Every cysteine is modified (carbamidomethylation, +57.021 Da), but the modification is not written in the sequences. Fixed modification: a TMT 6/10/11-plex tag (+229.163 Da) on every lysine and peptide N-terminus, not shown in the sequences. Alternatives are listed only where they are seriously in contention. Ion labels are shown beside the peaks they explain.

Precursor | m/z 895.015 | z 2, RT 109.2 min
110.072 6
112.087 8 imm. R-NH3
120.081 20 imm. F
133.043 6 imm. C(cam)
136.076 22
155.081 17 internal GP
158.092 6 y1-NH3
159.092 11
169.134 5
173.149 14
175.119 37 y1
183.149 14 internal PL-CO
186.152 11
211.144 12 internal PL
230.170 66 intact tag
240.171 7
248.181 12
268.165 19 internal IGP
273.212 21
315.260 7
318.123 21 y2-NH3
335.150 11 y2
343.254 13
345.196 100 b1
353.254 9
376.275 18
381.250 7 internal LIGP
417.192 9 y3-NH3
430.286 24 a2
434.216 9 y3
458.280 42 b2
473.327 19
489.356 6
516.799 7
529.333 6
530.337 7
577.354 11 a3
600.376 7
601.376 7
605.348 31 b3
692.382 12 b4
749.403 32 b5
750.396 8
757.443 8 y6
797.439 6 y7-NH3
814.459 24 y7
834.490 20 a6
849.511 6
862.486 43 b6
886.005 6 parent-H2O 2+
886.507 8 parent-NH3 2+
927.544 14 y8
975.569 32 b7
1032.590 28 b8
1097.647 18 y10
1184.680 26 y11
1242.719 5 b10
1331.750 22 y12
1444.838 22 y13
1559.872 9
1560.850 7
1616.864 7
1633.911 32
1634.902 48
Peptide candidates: {"DLFSGLIGPLIVCR": "99%"}
Chemical formula: C79[13C]4H138N19[15N]O21S
Calculated mass: 1788.0171 Da
Share of listed intensity explained: 71%
Measured neutral mass: 1788.015 Da
Stretches of unproven order: P9-L10

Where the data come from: Material from Bos taurus was analysed. The study asks how the plasma proteome of dairy cows changes during the transition from late pregnancy to early lactation, and whether it differs between over-conditioned (high body condition score) and normal cows. Plasma from 5 cows per group at days -49, +7 and +21 relative to calving was measured by TMT 10plex quantitative proteomics, with a pooled internal standard in each plex. Experimental condition: strain: Holstein; material: blood plasma. Protease for the digest: trypsin. The data come from Q Exactive Plus.